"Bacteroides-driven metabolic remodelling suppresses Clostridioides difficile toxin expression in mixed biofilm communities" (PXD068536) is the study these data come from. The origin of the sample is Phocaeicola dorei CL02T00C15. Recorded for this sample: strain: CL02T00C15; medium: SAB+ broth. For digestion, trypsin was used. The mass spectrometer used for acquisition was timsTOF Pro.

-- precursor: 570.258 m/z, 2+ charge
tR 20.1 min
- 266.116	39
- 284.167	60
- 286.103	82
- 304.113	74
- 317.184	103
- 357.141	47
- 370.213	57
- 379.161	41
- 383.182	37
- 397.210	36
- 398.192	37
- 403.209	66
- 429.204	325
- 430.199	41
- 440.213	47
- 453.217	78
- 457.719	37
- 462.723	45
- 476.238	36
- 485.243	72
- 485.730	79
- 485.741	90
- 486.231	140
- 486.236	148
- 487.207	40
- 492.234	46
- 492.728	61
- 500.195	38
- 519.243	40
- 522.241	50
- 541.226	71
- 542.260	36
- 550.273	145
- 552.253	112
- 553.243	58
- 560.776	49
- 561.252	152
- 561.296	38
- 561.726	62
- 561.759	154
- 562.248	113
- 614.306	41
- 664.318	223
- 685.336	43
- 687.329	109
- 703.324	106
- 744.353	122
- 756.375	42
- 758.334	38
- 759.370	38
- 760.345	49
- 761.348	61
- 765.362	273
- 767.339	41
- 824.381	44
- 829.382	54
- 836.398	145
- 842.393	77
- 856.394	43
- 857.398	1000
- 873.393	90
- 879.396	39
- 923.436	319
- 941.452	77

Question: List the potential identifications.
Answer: SESATNFNNR (99%)

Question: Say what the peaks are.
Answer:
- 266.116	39 unknown
- 284.167	60 unknown
- 286.103	82 b3-H2O
- 304.113	74 b3
- 317.184	103 unknown
- 357.141	47 b4-H2O
- 370.213	57 unknown
- 379.161	41 unknown
- 383.182	37 y6^2+
- 397.210	36 unknown
- 398.192	37 unknown
- 403.209	66 y3
- 429.204	325 unknown
- 430.199	41 unknown
- 440.213	47 unknown
- 453.217	78 y8-H2O^2+
- 457.719	37 unknown
- 462.723	45 unknown
- 476.238	36 unknown
- 485.243	72 unknown
- 485.730	79 unknown
- 485.741	90 unknown
- 486.231	140 unknown
- 486.236	148 unknown
- 487.207	40 unknown
- 492.234	46 unknown
- 492.728	61 unknown
- 500.195	38 unknown
- 519.243	40 unknown
- 522.241	50 unknown
- 541.226	71 unknown
- 542.260	36 unknown
- 550.273	145 y4
- 552.253	112 unknown
- 553.243	58 unknown
- 560.776	49 unknown
- 561.252	152 prec-H2O^2+
- 561.296	38 unknown
- 561.726	62 unknown
- 561.759	154 prec-H2O^2+ M+1
- 562.248	113 unknown
- 614.306	41 unknown
- 664.318	223 y5
- 685.336	43 unknown
- 687.329	109 unknown
- 703.324	106 unknown
- 744.353	122 unknown
- 756.375	42 unknown
- 758.334	38 unknown
- 759.370	38 unknown
- 760.345	49 unknown
- 761.348	61 unknown
- 765.362	273 y6
- 767.339	41 unknown
- 824.381	44 unknown
- 829.382	54 unknown
- 836.398	145 y7
- 842.393	77 unknown
- 856.394	43 unknown
- 857.398	1000 unknown
- 873.393	90 unknown
- 879.396	39 unknown
- 923.436	319 y8
- 941.452	77 unknown

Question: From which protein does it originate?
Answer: Glutaminase (glsA, A0A5C6LCR6), residues 164 to 173.

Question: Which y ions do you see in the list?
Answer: y3, y4, y5, y6, y7 and y8.

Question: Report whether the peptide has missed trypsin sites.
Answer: Missed sites: 0.